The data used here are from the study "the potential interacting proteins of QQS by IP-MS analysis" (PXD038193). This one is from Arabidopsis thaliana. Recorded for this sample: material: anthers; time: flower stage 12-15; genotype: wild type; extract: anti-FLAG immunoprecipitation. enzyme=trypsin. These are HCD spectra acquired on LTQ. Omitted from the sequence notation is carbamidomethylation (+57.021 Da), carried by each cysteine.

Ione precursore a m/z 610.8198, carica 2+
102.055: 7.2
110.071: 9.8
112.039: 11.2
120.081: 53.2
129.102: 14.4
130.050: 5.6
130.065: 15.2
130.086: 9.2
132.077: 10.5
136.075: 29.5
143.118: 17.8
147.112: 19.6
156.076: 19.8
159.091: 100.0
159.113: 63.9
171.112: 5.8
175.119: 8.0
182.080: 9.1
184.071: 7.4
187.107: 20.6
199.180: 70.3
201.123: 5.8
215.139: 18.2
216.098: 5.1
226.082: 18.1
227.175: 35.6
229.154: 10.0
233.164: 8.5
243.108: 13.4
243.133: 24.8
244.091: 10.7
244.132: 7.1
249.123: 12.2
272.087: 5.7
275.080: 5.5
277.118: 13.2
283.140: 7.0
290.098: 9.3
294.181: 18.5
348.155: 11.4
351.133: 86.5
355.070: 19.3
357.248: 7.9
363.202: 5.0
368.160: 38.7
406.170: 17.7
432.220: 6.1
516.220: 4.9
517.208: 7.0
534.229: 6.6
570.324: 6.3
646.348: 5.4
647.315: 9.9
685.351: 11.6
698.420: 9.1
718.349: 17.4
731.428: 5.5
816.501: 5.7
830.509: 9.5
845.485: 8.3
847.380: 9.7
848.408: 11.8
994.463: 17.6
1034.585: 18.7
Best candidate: LLFEALQYSH
Estimated confidence: almost certain, 99%
Other candidates: none in contention
Modifications: none
Elemental formula: C58H85N13O16
Theoretical neutral mass: 1219.6237 Da
Bond coverage: 7 of 9
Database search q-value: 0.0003
Interpreted peaks:
| m/z | ion |
|---|---|
| 102.055 | imm E |
| 110.071 | imm H |
| 120.081 | imm F |
| 136.075 | imm Y |
| 156.076 | y1 |
| 199.180 | a2 |
| 227.175 | b2 |
| 243.108 | y2 |
| 348.155 | internal FEA |
| 406.170 | y3 |
| 516.220 | y4-H2O |
| 517.208 | y4-NH3 |
| 534.229 | y4 |
| 647.315 | y5 |
| 718.349 | y6 |
| 994.463 | y8 |